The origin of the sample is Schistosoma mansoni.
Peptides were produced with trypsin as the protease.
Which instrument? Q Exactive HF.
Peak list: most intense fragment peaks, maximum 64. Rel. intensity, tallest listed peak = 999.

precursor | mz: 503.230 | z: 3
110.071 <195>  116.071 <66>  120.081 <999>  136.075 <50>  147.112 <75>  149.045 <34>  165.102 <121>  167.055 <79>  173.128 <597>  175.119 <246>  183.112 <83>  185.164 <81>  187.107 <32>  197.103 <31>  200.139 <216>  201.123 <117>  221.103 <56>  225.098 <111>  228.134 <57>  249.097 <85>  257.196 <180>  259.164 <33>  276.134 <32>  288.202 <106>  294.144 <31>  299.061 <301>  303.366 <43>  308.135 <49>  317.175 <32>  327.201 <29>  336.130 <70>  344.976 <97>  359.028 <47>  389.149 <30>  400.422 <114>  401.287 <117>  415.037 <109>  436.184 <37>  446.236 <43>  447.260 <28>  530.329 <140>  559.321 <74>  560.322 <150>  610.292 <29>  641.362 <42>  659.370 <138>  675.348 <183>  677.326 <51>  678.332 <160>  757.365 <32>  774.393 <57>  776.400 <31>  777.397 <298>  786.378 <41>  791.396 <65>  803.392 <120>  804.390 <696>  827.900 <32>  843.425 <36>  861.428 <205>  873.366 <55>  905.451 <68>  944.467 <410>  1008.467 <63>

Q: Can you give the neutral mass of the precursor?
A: It is 1506.668 Da, since (m/z − 1.00728) × 3 gives that value.

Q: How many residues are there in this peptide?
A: Length: 12 residues.

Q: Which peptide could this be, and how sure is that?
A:
1. FQSHM[Oxidation]SDEEIIR, strong

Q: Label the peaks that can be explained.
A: 175.119 [y1+], 288.202 [y2+], 401.287 [y3+], 530.329 [y4+], 659.370 [y5+], 774.393 [y6+], 861.428 [y7+], 1008.467 [y8+], 276.134 [b2+], 641.362 [y5-H2O+], 757.365 [y6-NH3+], 843.425 [y7-H2O+], 944.467 [y8-CH4SO+], 110.071 [H immonium], 120.081 [F immonium]

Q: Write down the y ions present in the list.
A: y1, y2, y3, y4, y5, y6, y7 and y8.

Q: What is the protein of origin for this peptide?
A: Phosphorylase b kinase regulatory subunit (A0A3Q0KRG1), residues 683 to 694.